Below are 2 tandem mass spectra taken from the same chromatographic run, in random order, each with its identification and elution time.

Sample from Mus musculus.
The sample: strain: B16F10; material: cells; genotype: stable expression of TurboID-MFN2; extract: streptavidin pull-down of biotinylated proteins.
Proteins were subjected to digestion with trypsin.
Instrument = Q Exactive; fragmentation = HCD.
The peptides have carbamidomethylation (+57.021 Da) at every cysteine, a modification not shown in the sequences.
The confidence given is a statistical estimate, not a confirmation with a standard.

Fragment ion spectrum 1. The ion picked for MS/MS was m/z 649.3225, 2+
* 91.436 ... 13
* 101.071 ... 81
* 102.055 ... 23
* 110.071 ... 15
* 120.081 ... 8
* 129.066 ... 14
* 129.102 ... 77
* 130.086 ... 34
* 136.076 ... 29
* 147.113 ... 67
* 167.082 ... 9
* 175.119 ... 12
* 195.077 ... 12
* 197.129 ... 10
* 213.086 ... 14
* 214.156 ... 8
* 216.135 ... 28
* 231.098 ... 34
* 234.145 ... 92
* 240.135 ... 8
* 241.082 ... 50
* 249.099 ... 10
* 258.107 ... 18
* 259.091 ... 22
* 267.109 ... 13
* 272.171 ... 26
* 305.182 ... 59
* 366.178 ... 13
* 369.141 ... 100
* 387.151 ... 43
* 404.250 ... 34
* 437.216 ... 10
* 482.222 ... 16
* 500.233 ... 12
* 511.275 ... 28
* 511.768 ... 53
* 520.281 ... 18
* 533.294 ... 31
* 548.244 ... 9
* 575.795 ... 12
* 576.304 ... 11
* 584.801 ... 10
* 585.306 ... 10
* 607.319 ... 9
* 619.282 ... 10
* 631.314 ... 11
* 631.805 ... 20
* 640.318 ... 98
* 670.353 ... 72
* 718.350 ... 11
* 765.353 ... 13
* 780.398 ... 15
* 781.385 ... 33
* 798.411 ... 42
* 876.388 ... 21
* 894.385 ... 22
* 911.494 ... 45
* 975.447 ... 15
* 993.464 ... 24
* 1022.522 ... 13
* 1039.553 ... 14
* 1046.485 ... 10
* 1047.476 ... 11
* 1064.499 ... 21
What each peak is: 147.11: y1; 234.15: y2; 305.18: y3; 404.25: y4; 533.29: y5; 670.35: y6; 798.41: y7; 911.49: y8; 1039.55: y9; 520.28: y9 2+; 584.80: y10 2+; 259.09: b2; 387.15: b3; 500.23: b4; 765.35: b6; 993.46: b8; 1064.50: b9; 129.10: y1-H2O; 130.09: y1-NH3; 216.14: y2-H2O; 780.40: y7-H2O; 781.39: y7-NH3; 1022.52: y9-NH3; 511.28: y9-H2O 2+; 511.77: y9-NH3 2+; 575.80: y10-H2O 2+; 241.08: b2-H2O; 369.14: b3-H2O; 482.22: b4-H2O; 876.39: b7-H2O; 975.45: b8-H2O; 1046.49: b9-H2O; 1047.48: b9-NH3; 102.06: a1; 231.10: a2; 640.32: parent-H2O 2+; 249.10: internal-HE-H2O; 258.11: internal-EQ; 267.11: internal-HE; 366.18: internal-HEV; 437.22: internal-HEVA; 101.07: immonium Q; 110.07: immonium H; 585.31: y10 2+ isotope
Peptide: EEQLQHEVASK
How sure: 99%
Elution time: 29.2 minutes

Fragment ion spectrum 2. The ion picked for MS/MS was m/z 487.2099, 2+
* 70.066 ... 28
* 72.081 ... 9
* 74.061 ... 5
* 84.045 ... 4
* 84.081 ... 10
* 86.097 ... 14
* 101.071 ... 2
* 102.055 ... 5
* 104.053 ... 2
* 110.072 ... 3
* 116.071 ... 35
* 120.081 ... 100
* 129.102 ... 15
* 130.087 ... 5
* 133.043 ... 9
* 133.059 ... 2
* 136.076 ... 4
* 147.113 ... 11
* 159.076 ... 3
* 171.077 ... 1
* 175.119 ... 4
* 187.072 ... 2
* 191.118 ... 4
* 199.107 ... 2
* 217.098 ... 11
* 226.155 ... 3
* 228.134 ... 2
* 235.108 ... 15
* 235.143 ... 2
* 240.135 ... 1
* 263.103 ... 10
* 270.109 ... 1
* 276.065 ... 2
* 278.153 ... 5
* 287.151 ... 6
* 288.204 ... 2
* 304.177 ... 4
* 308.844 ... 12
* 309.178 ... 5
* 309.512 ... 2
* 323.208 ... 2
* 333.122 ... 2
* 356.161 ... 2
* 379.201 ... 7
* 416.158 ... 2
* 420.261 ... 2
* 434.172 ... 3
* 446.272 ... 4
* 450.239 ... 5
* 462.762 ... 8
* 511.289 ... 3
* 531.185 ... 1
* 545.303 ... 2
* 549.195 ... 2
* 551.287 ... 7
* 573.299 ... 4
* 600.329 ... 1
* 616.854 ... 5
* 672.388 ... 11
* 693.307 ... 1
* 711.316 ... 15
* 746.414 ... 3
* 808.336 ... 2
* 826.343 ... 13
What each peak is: 147.11: y1; 278.15: y2; 379.20: y3; 450.24: y4; 551.29: y5; 711.32: y6; 356.16: y6 2+; 826.34: y7; 263.10: b2; 129.10: y1-H2O; 130.09: y1-NH3; 693.31: y6-H2O; 808.34: y7-H2O; 235.11: a2; 276.07: internal-DC; 333.12: internal-CTA; 434.17: internal-CTAT; 74.06: immonium T; 84.08: immonium K-NH3; 104.05: immonium M; 120.08: immonium F; 133.04: immonium C(cam)
Peptide: FDCTATMK
How sure: 99%
Elution time: 20.8 minutes